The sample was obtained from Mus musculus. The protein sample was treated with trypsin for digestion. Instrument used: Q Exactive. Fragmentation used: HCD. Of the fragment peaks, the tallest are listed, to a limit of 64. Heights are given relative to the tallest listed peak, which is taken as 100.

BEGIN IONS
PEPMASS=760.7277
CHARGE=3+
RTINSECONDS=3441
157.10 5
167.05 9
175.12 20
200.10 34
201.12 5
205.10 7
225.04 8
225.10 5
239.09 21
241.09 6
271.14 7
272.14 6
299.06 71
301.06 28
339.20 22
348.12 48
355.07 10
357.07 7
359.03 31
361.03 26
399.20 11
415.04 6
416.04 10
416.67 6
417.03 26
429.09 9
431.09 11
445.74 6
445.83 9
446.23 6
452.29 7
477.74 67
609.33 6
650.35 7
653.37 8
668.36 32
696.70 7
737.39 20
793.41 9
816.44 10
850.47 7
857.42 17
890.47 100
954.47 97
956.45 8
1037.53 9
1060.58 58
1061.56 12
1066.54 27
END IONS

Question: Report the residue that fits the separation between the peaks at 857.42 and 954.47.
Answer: The separation is 97.05, consistent with proline (P) at residue mass 97.05.

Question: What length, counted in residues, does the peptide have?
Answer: 20 residues.

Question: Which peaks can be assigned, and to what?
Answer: 175.12 y1; 653.37 y5; 857.42 y7; 954.47 y8; 477.74 y8^2; 200.10 b2; 271.14 b3; 399.20 b4; 609.33 b6; 737.39 b7; 850.47 b8; 1066.54 b10; 793.41 y7-64; 890.47 y8-64; 445.74 y8-64^2; 1037.53 y9-64; 339.20 internal-QPI; 668.36 internal-PIQLTD

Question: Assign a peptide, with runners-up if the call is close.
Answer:
  AQAQPIQLTDLFPGM[Oxidation]TYTLR, very strong

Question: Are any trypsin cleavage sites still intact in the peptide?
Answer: None were missed.

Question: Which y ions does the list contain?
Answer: y1, y5, y7 and y8.

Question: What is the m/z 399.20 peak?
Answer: m/z 399.20 is b4: the first 4 residues (AQAQ), charge 1+.

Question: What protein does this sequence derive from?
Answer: Neurofascin (Nfasc, Q810U3), residues 1057 to 1076.